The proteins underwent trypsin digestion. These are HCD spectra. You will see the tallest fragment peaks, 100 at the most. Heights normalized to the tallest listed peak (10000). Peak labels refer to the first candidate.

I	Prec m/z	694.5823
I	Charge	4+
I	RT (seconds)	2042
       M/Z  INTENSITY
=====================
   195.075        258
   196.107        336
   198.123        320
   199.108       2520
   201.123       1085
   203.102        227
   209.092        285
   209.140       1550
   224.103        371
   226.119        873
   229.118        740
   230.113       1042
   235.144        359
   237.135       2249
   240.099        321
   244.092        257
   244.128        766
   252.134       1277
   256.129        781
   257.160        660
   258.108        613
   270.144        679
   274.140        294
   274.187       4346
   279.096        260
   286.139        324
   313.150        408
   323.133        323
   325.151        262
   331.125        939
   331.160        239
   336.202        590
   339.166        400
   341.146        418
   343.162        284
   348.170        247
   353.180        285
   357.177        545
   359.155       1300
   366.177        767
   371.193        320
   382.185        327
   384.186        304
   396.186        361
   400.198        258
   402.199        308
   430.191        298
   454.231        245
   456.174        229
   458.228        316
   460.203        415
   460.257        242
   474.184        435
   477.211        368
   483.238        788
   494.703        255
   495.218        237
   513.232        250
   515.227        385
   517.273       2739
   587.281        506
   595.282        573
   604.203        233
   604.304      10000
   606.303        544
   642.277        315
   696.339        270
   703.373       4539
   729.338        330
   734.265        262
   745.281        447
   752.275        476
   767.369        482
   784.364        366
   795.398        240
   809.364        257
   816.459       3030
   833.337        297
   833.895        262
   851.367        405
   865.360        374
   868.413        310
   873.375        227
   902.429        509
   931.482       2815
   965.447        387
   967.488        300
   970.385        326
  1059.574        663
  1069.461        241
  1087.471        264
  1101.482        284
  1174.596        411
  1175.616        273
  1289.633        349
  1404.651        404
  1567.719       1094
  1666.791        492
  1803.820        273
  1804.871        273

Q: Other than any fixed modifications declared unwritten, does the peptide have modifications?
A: The answer is no.

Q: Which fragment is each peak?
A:
y2 +VR: 274.187
y5 +GGE: 517.273
y6 +S: 604.304
y7 +V: 703.373
y8 +L: 816.459
y9 +D: 931.482
y10 +K: 1059.574
y11 +D: 1174.596
y12 +D: 1289.633
y13 +D: 1404.651
y14 +Y: 1567.719
y14 2+: 784.364
y15 +V: 1666.791
y15 2+: 833.895
y16 2+ +H: 902.429
b4: 343.162
y2-NH3: 257.160
y6-NH3: 587.281
b3-H2O: 224.103
b4-H2O: 325.151
b5-H2O: 396.186
int(PT): 199.108
int(EV-CO): 201.123
int(TT): 203.102
int(VH-CO): 209.140
int(EV): 229.118
int(TQ): 230.113
int(VH): 237.135
int(QE-H2O): 240.099
int(GGE): 244.092
int(DK): 244.128
int(PTA-H2O): 252.134
int(TAT-H2O): 256.129
int(QE): 258.108
int(PTA): 270.144
int(TAT): 274.140
int(YD): 279.096
int(SPT): 286.139
int(TTQ-H2O): 313.150
int(SGGE): 331.125
int(TTQ): 331.160
int(VHV): 336.202
int(QEV-H2O): 339.166
int(TQE-H2O): 341.146
int(QEV): 357.177
int(TQE): 359.155
int(EVH): 366.177
int(PTAT): 371.193
int(HVY): 400.198
int(ATTQ): 402.199
int(TQEV): 458.228
int(TTQE): 460.203
int(DDDK): 474.184
int(HVYD): 515.227

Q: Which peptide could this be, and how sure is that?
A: GSPTATTQEVHVYDDDKDLVSGGEVR
Estimated confidence: 0.99

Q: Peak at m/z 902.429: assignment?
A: The peak at m/z 902.429 is assigned to y16 2+, which represents the last 16 residues (HVYDDDKDLVSGGEVR), charge 2+.

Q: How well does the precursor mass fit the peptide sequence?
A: By calculation the m/z is 694.5822, which means an error of +0.2 ppm.

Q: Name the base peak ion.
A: The m/z 604.304 peak is y6, meaning the last 6 residues (SGGEVR), charge 1+.

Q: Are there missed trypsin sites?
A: Number missed: 1, directly after K17.